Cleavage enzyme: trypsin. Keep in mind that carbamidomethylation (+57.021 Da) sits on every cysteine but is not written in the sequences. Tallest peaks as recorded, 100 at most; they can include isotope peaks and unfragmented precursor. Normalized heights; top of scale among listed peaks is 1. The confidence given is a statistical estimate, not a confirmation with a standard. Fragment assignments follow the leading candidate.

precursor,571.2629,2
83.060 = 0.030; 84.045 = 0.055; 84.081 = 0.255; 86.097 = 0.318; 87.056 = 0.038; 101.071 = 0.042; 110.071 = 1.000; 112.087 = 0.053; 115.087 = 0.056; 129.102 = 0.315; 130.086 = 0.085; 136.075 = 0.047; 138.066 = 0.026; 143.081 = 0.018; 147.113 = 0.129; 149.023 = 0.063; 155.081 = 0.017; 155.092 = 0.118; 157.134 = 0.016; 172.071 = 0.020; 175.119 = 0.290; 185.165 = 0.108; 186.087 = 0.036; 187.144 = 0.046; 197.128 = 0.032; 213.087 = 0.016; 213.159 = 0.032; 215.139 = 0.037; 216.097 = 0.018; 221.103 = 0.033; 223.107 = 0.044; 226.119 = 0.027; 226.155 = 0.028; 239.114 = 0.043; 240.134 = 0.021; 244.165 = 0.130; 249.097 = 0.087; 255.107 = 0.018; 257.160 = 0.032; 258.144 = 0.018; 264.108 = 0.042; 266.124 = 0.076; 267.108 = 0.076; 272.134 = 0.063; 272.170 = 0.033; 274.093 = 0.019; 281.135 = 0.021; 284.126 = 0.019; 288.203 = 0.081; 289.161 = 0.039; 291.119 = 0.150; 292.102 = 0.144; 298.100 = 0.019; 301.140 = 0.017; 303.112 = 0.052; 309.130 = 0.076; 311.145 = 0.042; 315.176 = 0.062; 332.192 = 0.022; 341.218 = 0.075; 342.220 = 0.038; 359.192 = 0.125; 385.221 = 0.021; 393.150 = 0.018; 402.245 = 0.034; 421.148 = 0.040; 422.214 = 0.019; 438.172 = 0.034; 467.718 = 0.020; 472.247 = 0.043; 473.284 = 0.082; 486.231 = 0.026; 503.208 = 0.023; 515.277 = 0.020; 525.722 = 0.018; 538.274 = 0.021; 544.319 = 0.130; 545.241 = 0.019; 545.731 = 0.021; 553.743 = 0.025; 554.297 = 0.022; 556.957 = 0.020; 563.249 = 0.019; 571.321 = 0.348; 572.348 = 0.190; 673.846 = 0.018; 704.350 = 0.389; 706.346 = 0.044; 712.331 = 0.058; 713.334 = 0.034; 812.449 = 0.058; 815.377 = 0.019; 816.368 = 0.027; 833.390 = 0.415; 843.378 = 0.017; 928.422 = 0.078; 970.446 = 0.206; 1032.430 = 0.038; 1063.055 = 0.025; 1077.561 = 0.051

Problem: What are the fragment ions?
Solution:
175.119,y1+
289.161,y2+
402.245,y3+
473.284,y4+
544.319,y5+
704.350,y6+
833.390,y7+
970.446,y8+
172.071,b2+
309.130,b3+
438.172,b4+
272.134,y2-NH3+
385.221,y3-NH3+
815.377,y7-H2O+
816.368,y7-NH3+
291.119,b3-H2O+
292.102,b3-NH3+
421.148,b4-NH3+
281.135,a3+
115.087,int. AA-CO
143.081,int. AA
239.114,int. HE-CO
249.097,int. HE-H2O
267.108,int. HE
303.112,int. CAA
84.045,E-H2O immonium
86.097,L/I immonium
87.056,N immonium
110.071,H immonium
112.087,R-NH3 immonium

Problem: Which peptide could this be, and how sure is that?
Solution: GNHECAAINR (confident)

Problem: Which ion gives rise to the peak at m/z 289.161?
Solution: At m/z 289.161 the ion is y2+, which denotes the last 2 residues (NR), charge 1+.

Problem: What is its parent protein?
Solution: Serine/threonine-protein phosphatase (G4V7P4), residues 121 to 130.

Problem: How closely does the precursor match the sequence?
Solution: The calculated value is m/z 571.2620, and the resulting error is +1.6 ppm.